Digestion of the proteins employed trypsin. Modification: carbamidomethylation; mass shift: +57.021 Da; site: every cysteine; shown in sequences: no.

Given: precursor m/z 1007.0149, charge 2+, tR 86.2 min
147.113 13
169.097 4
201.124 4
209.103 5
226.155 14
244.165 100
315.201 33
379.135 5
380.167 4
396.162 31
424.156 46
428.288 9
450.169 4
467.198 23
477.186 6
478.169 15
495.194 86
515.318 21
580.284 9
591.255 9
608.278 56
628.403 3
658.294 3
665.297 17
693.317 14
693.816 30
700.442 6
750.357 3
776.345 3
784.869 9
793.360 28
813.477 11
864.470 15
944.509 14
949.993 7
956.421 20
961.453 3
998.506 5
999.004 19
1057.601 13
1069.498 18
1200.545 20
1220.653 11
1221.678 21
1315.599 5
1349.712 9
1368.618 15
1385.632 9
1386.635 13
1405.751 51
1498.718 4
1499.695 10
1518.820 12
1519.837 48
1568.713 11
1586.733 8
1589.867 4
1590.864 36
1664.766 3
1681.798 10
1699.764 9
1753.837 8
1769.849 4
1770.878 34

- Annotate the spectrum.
  147.113 = y1, 244.165 = y2, 315.201 = y3, 428.288 = y4, 515.318 = y5, 628.403 = y6, 813.477 = y8, 944.509 = y9, 1057.601 = y10, 1220.653 = y11, 1405.751 = y13, 1518.820 = y14, 1589.867 = y15, 424.156 = b4, 495.194 = b5, 608.278 = b6, 665.297 = b7, 793.360 = b8, 956.421 = b9, 1069.498 = b10, 1200.545 = b11, 1385.632 = b13, 693.317 = b13++, 1498.718 = b14, 1769.849 = b17, 226.155 = y2-H2O, 477.186 = b5-H2O, 478.169 = b5-NH3, 591.255 = b6-NH3, 1368.618 = b13-NH3, 1568.713 = b15-NH3, 784.869 = b15-NH3++, 1681.798 = b16-NH3, 396.162 = a4, 467.198 = a5, 580.284 = a6, 998.506 = parent-NH3++, 169.097 = int. AP, 201.124 = int. LS, 209.103 = int. HA, 380.167 = int. GNHA, 1386.635 = b13 isotope

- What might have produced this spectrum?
  1) DGNHALGQYLMNALSLAPK, probability 99%

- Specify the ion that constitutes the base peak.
  The annotation at m/z 244.165 is y2, which stands for the last 2 residues (PK), charge 1+.

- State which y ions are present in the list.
  y1, y2, y3, y4, y5, y6, y8, y9, y10, y11, y13, y14 and y15.